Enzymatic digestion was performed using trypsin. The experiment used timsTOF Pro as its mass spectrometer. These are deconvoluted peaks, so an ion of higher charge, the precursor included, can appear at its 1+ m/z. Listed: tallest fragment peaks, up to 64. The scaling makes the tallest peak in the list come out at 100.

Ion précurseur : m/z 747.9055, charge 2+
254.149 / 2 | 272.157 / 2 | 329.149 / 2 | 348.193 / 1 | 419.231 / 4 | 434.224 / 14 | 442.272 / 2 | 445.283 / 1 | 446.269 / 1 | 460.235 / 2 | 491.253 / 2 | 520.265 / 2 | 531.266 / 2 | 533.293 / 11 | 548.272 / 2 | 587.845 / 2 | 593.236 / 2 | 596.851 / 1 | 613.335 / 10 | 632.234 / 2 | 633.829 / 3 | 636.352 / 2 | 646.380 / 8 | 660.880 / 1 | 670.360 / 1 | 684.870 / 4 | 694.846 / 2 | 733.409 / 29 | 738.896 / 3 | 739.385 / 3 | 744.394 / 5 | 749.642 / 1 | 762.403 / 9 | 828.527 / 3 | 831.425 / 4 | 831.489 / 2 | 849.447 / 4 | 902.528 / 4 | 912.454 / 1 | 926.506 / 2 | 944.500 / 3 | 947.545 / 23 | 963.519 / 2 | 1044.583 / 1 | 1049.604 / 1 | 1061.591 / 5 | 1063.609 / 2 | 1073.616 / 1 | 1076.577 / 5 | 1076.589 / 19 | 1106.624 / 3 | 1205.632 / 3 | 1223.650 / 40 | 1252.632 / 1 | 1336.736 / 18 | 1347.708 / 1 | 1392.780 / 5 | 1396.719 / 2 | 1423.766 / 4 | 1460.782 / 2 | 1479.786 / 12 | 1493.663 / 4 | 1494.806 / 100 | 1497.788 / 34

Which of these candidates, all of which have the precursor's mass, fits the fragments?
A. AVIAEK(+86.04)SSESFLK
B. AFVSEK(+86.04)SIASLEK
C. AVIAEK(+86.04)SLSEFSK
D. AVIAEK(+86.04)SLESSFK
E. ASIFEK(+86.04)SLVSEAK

Choice E (ASIFEK(+86.04)SLVSEAK). Tally of matched b and y ions: 1 for A, 1 for B, 1 for C, 1 for D and 14 for E.

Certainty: 90%
Interpreted peaks:
| m/z | ion |
|---|---|
| 1494.806 | parent |
| 1223.650 | y10 |
| 733.409 | y7 |
| 947.545 | y8 |
| 1076.589 | y9 |
| 1336.736 | y11 |
| 434.224 | y4 |
| 533.293 | y5 |
| 762.403 | b6 |
| 646.380 | y6 |
| 744.394 | b6-H2O |
| 1061.591 | b9 |
| 831.425 | b7-H2O |
| 419.231 | b4 |
| 1423.766 | y12 |
| 739.385 | parent-NH3(2+) |
| 1205.632 | y10-H2O |
| 944.500 | b8-H2O |
| 738.896 | parent-H2O(2+) |
| 491.253 | int. FEK(+86.04) |
| 548.272 | b5 |
| 272.157 | b3 |
| 254.149 | b3-H2O |
| 348.193 | int. SIF |